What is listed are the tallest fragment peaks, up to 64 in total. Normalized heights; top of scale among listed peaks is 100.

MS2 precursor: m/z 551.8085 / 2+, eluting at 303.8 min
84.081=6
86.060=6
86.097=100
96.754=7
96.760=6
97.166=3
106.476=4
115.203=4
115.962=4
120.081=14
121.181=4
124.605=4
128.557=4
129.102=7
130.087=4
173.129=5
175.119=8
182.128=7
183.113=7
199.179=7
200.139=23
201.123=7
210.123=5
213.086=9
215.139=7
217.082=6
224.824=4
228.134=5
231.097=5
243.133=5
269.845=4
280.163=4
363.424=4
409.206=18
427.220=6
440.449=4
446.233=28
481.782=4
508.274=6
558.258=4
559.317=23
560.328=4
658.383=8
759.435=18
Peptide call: ETLTVLPSSR
Estimated probability: 99%
Calculated monoisotopic mass: 1101.6030 Da | Precursor error: -0.5 ppm | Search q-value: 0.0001 | From protein: Uncharacterized protein (TRIADDRAFT_60571, B3S8K5) | Position in protein: 403-412 | Residues whose order the peaks leave open: E1-T2, P7-S9
Fragment assignments: y1 = 175.119; y4 = 446.233; y5 = 559.317; y5(2+) = 280.163; y6 = 658.383; y7 = 759.435; b2 = 231.097; b2-H2O = 213.086; b4-H2O = 427.220; internal TV-CO = 173.129; internal TV-H2O = 183.113; internal TV = 201.123; internal TL = 215.139; imm. L/I = 86.097

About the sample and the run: Organism of origin: Trichoplax sp. H2. The sample: material: whole animals. The peptides result from digestion with trypsin. Run on Q Exactive, fragmented with HCD.